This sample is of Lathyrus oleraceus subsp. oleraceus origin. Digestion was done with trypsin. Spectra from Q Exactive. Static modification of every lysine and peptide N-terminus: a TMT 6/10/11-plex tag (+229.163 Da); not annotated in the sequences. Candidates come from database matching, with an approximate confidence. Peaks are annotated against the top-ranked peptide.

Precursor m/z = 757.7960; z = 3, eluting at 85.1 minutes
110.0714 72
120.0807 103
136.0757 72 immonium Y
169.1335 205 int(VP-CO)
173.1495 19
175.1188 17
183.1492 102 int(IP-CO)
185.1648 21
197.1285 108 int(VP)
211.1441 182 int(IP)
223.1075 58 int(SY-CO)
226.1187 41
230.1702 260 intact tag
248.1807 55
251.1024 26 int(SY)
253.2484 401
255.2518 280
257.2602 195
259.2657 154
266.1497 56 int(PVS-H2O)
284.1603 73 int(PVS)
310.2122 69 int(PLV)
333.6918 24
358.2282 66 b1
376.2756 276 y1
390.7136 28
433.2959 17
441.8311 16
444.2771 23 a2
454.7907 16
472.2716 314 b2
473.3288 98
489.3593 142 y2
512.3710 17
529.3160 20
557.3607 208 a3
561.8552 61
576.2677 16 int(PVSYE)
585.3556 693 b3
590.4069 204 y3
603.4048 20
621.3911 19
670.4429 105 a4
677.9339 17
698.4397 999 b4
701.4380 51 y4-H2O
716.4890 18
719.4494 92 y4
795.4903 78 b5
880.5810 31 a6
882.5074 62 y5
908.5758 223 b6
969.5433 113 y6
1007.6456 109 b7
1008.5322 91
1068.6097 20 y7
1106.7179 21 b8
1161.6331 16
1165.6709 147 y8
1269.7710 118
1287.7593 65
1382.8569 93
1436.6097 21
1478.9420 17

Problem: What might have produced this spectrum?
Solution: QNLIPLVVPVSYETLK
Reliability: 0.99
Alternative assignments: -

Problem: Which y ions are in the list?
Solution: y1, y2, y3, y4, y5, y6, y7 and y8.

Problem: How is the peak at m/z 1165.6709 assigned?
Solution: Identity of m/z 1165.6709: y8 - the last 8 residues (PVSYETLK), charge 1+.

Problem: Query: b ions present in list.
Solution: b1, b2, b3, b4, b5, b6, b7 and b8.